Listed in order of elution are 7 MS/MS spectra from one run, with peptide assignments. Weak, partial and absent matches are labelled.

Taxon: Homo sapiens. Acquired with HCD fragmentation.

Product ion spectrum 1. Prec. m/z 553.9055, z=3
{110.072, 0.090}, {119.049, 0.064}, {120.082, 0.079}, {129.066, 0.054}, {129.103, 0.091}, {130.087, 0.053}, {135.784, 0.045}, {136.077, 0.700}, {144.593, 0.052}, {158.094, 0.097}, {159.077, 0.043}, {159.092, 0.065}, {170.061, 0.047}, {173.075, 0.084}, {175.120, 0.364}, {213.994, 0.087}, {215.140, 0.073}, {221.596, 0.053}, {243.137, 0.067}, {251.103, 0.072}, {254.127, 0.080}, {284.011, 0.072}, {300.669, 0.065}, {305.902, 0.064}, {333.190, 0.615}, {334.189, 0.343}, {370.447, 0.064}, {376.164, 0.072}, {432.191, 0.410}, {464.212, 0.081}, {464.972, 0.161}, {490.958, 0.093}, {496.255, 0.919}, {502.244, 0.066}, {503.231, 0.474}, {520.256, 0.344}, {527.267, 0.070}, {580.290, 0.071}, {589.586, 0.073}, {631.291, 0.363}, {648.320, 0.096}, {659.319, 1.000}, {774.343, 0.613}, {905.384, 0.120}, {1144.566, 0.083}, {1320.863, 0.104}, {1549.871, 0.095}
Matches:
  [Carbamyl]-M[Oxidation]IHDAQMDYYGTR (75%)
  [Carbamyl]-MIHDAQM[Oxidation]DYYGTR (20%)
Matched peaks (top candidate): 175.120: y(1) +R, 333.190: y(3) +GT, 496.255: y(4) +Y, 659.319: y(5) +Y, 774.343: y(6) +D, 905.384: y(7) +M, 158.094: y(1)-NH3, 159.077: int. GT, 110.072: immonium H, 136.077: immonium Y

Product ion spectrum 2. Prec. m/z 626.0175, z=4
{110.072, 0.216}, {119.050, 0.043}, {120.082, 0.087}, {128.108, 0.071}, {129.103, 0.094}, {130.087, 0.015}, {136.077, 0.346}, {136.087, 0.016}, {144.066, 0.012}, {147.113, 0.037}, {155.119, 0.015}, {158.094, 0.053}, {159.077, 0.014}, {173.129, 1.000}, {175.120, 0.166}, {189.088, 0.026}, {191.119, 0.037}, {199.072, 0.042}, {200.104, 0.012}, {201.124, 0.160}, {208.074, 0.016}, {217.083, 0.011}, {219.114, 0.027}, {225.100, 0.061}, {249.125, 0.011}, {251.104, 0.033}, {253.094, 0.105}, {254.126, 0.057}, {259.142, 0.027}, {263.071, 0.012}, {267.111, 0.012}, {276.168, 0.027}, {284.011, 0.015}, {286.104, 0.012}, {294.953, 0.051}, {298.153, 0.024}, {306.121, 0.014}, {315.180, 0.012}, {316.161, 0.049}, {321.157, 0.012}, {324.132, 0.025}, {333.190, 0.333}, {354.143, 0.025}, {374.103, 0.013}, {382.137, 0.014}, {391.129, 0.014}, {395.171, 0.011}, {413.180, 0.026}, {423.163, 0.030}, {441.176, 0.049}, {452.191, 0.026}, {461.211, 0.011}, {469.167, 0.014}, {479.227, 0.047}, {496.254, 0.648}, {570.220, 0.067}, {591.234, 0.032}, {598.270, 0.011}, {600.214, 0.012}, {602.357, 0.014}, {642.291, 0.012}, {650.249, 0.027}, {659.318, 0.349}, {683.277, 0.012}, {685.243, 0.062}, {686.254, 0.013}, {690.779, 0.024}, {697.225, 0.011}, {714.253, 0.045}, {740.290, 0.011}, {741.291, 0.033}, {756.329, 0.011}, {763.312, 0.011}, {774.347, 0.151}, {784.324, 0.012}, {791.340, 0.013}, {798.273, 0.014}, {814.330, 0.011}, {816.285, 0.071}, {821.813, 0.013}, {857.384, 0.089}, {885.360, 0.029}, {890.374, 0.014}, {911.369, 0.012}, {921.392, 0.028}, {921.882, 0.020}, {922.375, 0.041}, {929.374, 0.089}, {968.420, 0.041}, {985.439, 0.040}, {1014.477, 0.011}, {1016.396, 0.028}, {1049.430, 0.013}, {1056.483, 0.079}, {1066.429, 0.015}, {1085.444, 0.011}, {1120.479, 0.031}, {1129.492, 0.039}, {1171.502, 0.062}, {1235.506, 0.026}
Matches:
  TVDTSHEDMIHDAQM[Oxidation]DYYGTR (99%)
Elemental formula: C103H153N29O40S2; Precursor mass error: +5.5 ppm
Matched peaks: 175.120: y(1) +R, 276.168: y(2) +T, 333.190: y(3) +G, 496.254: y(4) +Y, 659.318: y(5) +Y, 774.347: y(6) +D, 921.392: y(7) +M[Oxidation], 1049.430: y(8) +Q, 1120.479: y(9) +A, 1235.506: y(10) +D, 201.124: b(2) +TV, 885.360: b(8), 1016.396: b(9) +M, 1129.492: b(10) +I, 921.882: b(16)^2, 158.094: y(1)-NH3, 259.142: y(2)-NH3, 315.180: y(3)-H2O, 316.161: y(3)-NH3, 479.227: y(4)-NH3, 642.291: y(5)-NH3, 321.157: y(5)-H2O^2, 756.329: y(6)-H2O, 857.384: y(7)-CH4SO, 452.191: y(7)-H2O^2, 985.439: y(8)-CH4SO, 1056.483: y(9)-CH4SO, 1171.502: y(10)-CH4SO, 922.375: y(15)-NH3^2, 173.129: a(2), 159.077: int. GT, 189.088: int. TS, 199.072: int. DT-H2O, 200.104: int. AQ, 217.083: int. DT, 225.100: int. SH, 253.094: int. HD, 263.071: int. M[Oxidation]D, 267.111: int. HE, 324.132: int. HDA, 354.143: int. SHE, 382.137: int. HED, 391.129: int. QM[Oxidation]D, 441.176: int. DTSH, 469.167: int. SHED, 110.072: immonium H, 136.077: immonium Y

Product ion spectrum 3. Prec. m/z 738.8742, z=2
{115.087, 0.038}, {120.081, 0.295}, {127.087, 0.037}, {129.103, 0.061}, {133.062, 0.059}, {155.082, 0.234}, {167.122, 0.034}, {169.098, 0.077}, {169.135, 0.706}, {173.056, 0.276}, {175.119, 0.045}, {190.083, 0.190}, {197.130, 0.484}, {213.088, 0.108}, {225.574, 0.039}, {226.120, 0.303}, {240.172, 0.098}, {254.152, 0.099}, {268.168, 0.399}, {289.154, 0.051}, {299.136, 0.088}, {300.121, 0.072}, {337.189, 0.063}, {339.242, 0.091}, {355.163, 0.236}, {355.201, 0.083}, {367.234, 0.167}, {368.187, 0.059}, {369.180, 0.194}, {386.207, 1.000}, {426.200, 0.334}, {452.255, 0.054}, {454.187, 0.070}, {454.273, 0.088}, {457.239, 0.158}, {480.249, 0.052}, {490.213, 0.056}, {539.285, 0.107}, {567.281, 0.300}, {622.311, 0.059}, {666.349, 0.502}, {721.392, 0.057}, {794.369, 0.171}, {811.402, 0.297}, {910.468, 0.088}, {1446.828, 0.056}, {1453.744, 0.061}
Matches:
  SPDPGIVPQEAPVGN (99%)
Elemental formula: C64H101N17O23; Precursor mass error: +5.6 ppm
Matched peaks: 133.062: y(1) +N, 190.083: y(2) +G, 289.154: y(3) +V, 386.207: y(4) +P, 457.239: y(5) +A, 811.402: y(8) +PQE, 910.468: y(9) +V, 300.121: b(3) +SPD, 567.281: b(6) +PGI, 666.349: b(7) +V, 173.056: y(2)-NH3, 369.180: y(4)-NH3, 794.369: y(8)-NH3, 539.285: a(6), 127.087: int. PG-CO, 155.082: int. PG, 169.098: int. AP, 169.135: int. VP-CO, 197.130: int. VP, 213.088: int. PD, 226.120: int. PQ, 254.152: int. PVG, 268.168: int. PGI, 355.163: int. PQE, 367.234: int. PGIV, 426.200: int. PQEA, 480.249: int. PDPGI

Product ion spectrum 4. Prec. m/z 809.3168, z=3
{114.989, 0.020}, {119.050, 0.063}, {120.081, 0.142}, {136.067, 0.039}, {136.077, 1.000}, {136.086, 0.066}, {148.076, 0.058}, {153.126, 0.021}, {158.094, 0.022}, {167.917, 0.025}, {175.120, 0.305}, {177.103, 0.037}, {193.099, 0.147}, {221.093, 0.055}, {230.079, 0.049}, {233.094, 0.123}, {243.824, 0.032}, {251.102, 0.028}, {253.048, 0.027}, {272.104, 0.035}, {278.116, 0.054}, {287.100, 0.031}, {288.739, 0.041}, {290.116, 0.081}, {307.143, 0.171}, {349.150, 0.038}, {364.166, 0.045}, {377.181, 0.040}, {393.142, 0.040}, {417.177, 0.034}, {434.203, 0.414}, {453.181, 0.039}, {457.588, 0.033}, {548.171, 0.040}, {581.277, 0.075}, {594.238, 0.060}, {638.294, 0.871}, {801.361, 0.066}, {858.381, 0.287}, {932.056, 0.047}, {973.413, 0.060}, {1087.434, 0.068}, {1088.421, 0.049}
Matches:
  GGGYGGYDDYNGYNDGYGFGSDR (90%)
Elemental formula: C105H132N28O40; Precursor mass error: +5.4 ppm
Matched peaks: 175.120: y(1) +R, 377.181: y(3) +SD, 434.203: y(4) +G, 581.277: y(5) +F, 638.294: y(6) +G, 801.361: y(7) +Y, 858.381: y(8) +G, 973.413: y(9) +D, 158.094: y(1)-NH3, 417.177: y(4)-NH3, 594.238: b(7)-H2O, 193.099: int. GY-CO, 221.093: int. GY, 230.079: int. ND, 278.116: int. YN, 287.100: int. NDG, 393.142: int. DYN, 120.081: immonium F, 136.077: immonium Y

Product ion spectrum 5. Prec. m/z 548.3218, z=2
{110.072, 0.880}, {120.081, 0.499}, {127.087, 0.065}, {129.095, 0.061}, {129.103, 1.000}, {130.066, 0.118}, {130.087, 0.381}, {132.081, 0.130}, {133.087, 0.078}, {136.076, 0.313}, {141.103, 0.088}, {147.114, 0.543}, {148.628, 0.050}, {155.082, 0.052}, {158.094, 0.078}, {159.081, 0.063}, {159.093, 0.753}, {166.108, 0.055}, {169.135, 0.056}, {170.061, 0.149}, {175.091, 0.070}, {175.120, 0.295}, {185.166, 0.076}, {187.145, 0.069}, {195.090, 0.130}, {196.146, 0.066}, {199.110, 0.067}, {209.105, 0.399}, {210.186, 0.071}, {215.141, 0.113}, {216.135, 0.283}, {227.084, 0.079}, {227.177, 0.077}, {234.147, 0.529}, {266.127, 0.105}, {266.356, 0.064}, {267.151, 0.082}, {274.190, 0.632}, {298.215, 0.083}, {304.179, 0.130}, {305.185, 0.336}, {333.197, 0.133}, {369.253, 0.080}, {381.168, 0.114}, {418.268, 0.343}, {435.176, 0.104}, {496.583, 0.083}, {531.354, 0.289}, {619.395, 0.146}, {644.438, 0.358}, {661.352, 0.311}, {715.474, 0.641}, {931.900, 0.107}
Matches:
  WGHALLLASK (99%)
Elemental formula: C52H82N14O12; Precursor mass error: +4.9 ppm
Matched peaks: 147.114: y(1) +K, 234.147: y(2) +S, 305.185: y(3) +A, 418.268: y(4) +L, 531.354: y(5) +L, 644.438: y(6) +L, 715.474: y(7) +A, 381.168: b(3) +WGH, 129.103: y(1)-H2O, 130.087: y(1)-NH3, 216.135: y(2)-H2O, 195.090: int. GH, 209.105: int. HA, 227.177: int. LL, 266.127: int. GHA, 298.215: int. ALL, 110.072: immonium H, 159.093: immonium W

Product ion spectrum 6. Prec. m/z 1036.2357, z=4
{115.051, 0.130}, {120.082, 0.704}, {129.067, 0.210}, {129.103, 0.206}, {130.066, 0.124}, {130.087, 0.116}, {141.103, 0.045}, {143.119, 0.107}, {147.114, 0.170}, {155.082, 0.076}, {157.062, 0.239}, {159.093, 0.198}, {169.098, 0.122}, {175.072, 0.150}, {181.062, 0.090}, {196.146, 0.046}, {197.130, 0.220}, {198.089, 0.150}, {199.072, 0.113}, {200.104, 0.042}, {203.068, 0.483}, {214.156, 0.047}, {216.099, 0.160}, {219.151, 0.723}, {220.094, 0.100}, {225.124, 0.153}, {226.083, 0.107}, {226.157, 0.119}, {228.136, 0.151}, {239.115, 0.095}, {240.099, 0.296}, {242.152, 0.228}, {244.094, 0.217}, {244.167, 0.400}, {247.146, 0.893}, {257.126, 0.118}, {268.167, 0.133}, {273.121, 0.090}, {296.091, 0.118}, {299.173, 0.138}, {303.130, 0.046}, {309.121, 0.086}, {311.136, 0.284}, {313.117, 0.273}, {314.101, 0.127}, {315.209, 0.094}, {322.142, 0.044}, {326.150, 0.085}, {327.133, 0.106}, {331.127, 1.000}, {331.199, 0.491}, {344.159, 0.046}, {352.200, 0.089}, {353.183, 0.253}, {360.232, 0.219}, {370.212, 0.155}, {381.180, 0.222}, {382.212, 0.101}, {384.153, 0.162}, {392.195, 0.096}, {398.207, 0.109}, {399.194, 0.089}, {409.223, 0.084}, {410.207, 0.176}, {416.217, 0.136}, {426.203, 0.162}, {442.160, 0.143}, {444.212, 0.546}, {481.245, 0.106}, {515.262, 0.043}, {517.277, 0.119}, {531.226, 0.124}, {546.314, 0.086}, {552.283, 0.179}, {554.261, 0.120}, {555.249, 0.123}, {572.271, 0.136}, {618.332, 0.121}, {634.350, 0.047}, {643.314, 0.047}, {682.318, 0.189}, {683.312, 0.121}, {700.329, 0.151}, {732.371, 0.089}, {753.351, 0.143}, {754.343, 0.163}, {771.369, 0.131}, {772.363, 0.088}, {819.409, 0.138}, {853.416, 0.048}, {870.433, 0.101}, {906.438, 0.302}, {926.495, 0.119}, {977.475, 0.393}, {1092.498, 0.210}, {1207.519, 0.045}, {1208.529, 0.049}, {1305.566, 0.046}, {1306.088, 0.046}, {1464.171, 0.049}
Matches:
  [Carbamyl]-WAPSIGLPTSTIASC[Carbamidomethyl]SQDGRVFIWTC[Carbamidomethyl]DDASSNTWSPK (90%)
Elemental formula: C180H269N49O60S2; Precursor mass error: +4.6 ppm
Matched peaks: 147.114: y(1) +K, 244.167: y(2) +P, 331.199: y(3) +S, 517.277: y(4) +W, 618.332: y(5) +T, 732.371: y(6) +N, 819.409: y(7) +S, 410.207: y(7)^2, 906.438: y(8) +S, 977.475: y(9) +A, 1092.498: y(10) +D, 1207.519: y(11) +D, 129.103: y(1)-H2O, 130.087: y(1)-NH3, 226.157: y(2)-H2O, 268.167: int. GLP, 303.130: int. SNT, 313.117: int. SQD-H2O, 331.127: int. SQD, 360.232: int. VFI, 546.314: int. VFIW, 120.082: immonium F, 159.093: immonium W, 1208.529: y(11) 13C

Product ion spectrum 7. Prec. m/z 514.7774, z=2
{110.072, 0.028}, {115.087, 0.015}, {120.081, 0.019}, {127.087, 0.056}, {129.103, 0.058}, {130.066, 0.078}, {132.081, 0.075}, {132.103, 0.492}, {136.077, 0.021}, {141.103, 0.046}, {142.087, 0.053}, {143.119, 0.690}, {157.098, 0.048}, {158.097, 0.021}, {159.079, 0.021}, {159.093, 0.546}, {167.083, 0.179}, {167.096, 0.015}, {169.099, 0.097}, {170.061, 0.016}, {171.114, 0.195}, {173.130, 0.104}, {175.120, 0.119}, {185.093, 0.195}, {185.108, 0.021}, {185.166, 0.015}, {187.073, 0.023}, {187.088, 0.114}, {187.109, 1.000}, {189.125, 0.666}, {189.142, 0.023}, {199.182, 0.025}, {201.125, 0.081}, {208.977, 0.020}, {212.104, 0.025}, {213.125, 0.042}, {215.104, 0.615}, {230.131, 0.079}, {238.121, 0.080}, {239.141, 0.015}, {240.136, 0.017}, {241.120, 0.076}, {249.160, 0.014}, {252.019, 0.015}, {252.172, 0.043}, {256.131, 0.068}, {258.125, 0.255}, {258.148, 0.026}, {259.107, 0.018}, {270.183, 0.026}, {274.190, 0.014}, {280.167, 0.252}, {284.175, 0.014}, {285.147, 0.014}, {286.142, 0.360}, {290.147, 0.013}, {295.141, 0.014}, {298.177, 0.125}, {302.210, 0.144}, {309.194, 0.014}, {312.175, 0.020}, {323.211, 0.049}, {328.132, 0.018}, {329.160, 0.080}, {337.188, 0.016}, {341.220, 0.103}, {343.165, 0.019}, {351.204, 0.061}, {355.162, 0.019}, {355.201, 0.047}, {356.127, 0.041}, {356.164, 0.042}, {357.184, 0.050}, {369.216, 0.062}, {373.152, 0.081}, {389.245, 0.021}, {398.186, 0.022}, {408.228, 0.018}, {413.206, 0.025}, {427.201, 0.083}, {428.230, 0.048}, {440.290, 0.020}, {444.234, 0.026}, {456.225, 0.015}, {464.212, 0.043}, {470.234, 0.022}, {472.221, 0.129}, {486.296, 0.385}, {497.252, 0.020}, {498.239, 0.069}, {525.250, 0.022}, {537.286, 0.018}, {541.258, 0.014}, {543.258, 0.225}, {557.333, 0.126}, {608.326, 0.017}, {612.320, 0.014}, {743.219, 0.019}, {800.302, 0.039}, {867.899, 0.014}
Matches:
  DVAWAPSIGL (99%)
Elemental formula: C48H73N11O14; Precursor mass error: +6.2 ppm
Matched peaks: 132.103: y(1) +L, 189.125: y(2) +G, 302.210: y(3) +I, 389.245: y(4) +S, 486.296: y(5) +P, 557.333: y(6) +A, 215.104: b(2) +DV, 286.142: b(3) +A, 472.221: b(4) +W, 543.258: b(5) +A, 171.114: y(2)-H2O, 525.250: b(5)-H2O, 187.109: a(2), 258.148: a(3), 141.103: int. AP-CO, 157.098: int. PS-CO, 167.083: int. PS-H2O, 169.099: int. AP, 173.130: int. SI-CO, 185.093: int. PS, 201.125: int. SI, 230.131: int. AW-CO, 238.121: int. APS-H2O, 256.131: int. APS, 258.125: int. AW, 280.167: int. PSI-H2O, 298.177: int. PSI, 355.201: int. PSIG, 369.216: int. APSI, 428.230: int. VAWA, 159.093: immonium W